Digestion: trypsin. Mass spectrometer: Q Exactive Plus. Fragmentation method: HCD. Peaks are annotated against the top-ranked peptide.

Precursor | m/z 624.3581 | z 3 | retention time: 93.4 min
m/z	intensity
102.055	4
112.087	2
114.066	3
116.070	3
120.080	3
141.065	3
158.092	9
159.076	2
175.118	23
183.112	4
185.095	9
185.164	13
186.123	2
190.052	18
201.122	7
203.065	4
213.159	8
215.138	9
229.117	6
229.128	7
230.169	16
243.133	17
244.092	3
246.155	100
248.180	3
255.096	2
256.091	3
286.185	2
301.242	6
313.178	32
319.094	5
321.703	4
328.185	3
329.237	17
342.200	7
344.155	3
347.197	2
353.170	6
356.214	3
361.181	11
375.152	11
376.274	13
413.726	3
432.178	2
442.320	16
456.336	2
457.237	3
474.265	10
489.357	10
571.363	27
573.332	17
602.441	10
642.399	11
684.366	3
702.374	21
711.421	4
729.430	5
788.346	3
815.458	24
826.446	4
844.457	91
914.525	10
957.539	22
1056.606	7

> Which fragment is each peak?
y1 +R at 175.118, y2 +A at 246.155, y3 +D at 361.181, y4 +L at 474.265, y5 +V at 573.332, y6 +E at 702.374, y7 +L at 815.458, y8 +V at 914.525, b1 +[TMT6plex]-V at 329.237, b2 +I at 442.320, b3 +E at 571.363, b4 +A at 642.399, b5 +S at 729.430, b6 +D at 844.457, b7 +I at 957.539, b8 +V at 1056.606, y1-NH3 at 158.092, y2-NH3 at 229.128, y3-NH3 at 344.155, y4-NH3 at 457.237, y6-H2O at 684.366, b5-H2O at 711.421, b6-H2O at 826.446, a1 at 301.242, internal AS-H2O at 141.065, internal AS at 159.076, internal IV-CO at 185.164, internal DI-CO at 201.122, internal SD at 203.065, internal IV at 213.159, internal IE-CO at 215.138, internal DI at 229.117, internal IE at 243.133, internal DIV at 328.185, internal VLE at 342.200, imm(E) at 102.055, imm(R-NH3) at 112.087, cleaved tag at 230.169

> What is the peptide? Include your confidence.
[TMT6plex]-VIEASDIVLEVLDAR
Reliability: firm